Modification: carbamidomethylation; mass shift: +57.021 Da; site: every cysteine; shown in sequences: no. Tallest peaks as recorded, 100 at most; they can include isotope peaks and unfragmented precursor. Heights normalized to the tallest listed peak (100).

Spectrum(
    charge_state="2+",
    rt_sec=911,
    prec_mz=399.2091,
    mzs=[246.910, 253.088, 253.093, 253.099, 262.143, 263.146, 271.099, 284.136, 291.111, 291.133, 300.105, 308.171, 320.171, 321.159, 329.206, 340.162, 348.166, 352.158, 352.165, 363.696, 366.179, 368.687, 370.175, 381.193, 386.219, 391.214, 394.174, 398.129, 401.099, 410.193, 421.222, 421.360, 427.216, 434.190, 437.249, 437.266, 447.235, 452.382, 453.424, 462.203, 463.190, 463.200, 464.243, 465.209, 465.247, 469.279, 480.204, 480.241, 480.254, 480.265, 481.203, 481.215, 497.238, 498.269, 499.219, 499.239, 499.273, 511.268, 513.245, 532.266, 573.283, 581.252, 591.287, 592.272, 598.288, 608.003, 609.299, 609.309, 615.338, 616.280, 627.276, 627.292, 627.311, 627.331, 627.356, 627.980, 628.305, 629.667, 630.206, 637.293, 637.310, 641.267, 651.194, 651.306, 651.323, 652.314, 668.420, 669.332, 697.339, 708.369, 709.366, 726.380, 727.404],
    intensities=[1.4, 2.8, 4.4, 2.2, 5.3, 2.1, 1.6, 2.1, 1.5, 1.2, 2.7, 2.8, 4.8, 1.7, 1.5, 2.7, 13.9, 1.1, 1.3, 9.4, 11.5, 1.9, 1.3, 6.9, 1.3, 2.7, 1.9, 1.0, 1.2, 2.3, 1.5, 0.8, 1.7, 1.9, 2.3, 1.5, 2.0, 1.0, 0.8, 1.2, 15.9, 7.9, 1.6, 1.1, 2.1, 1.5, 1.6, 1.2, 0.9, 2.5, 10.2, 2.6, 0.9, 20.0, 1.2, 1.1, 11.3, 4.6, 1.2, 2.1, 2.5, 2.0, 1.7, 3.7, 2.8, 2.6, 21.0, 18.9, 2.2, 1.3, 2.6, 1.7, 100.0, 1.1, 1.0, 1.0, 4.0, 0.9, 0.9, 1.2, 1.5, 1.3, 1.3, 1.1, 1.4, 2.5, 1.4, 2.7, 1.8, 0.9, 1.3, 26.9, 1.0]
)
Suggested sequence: AVEVHDK
P(correct): 90%
Could also be: none
Modified residues: none
Formula: C34H56N10O12
Monoisotopic mass: 796.4079 Da
Precursor mass error: -5.3 ppm
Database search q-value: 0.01
From protein: Small ribosomal subunit protein bS1 (D1631_12990, A0A3M7L991)
Species: Chryseobacterium nematophagum
Stretches of unproven order: V4-H5
What each peak is: y2 +DK = 262.143 | y4 +VH = 498.269 | y5 +E = 627.311 | y6 +V = 726.380 | y6^2+ = 363.696 | b6 = 651.306 | y3-H2O = 381.193 | y4-H2O = 480.265 | y5-H2O = 609.299 | y6-H2O = 708.369 | y6-NH3 = 709.366 | internal HD = 253.093 | internal EVH-H2O = 348.166 | internal VHD = 352.165 | internal EVH = 366.179 | internal VEVH = 465.247 | internal EVHD = 481.203 | y2 13C = 263.146 | y4 13C = 499.273

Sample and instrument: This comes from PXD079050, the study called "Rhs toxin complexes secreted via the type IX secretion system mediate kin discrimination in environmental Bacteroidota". Organism: Chryseobacterium nematophagum. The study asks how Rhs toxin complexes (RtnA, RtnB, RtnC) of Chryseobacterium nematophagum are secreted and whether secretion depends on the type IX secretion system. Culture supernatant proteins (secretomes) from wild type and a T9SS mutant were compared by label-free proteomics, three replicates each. Overnight culture supernatants were filtered and proteins precipitated with TCA, then digested with trypsin by FASP. Peptides were run by nanoLC on a C18 Aurora column coupled to a timsTOF HT in DDA-PASEF mode. Protein digestion was performed with trypsin. Instrument: timsTOF HT.